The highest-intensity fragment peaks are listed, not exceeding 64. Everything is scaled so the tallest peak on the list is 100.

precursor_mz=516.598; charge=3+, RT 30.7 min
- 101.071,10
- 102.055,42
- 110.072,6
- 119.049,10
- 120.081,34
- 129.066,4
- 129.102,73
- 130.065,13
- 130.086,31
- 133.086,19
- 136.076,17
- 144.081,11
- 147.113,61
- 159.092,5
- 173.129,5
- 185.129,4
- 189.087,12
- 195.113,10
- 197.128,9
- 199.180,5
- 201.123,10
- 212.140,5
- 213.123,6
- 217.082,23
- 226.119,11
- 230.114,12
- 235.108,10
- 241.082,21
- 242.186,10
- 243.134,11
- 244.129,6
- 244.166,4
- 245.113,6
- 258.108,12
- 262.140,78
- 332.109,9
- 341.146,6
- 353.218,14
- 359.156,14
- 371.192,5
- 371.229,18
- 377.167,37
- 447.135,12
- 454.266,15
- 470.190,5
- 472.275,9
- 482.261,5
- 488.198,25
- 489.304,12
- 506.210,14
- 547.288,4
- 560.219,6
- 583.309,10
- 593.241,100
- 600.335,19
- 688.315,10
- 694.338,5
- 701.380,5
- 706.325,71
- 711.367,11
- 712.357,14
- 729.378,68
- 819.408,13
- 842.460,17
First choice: KLETQEILSEDDK
Assignment confidence: secure, 99%
Bonds covered: 11 of 12 | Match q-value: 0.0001 | Protein: Bromodomain adjacent to zinc finger domain protein 2A (Baz2a, Q91YE5) | Protein's organism: Mus musculus | Precursor neutral mass: 1546.772 Da | Order taken from the database: K1-L2
Fragment ions:
  101.071 Imm-Q
  102.055 Imm-E
  129.102 y1-H2O
  130.086 y1-NH3
  147.113 y1
  173.129 internal LS-CO
  189.087 y3(2+)
  201.123 internal LS
  217.082 internal SE
  230.114 internal TQ
  242.186 b2
  243.134 internal LE
  244.129 y2-H2O
  245.113 y2-NH3
  258.108 internal QE
  262.140 y2
  332.109 internal SED
  353.218 b3-H2O
  359.156 y3-H2O
  371.192 internal QEI
  371.229 b3
  377.167 y3
  447.135 internal SEDD
  454.266 b4-H2O
  472.275 b4
  488.198 y4-H2O
  506.210 y4
  583.309 b5-NH3
  593.241 y5
  600.335 b5
  688.315 y6-H2O
  701.380 a6
  706.325 y6
  711.367 b6-H2O
  712.357 b6-NH3
  729.378 b6
  819.408 y7
  842.460 b7

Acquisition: Sampled organism(s): Mus musculus. The sample: fraction: SAX fraction pH 3. The protein sample was treated with trypsin for digestion. Fragmentation | HCD.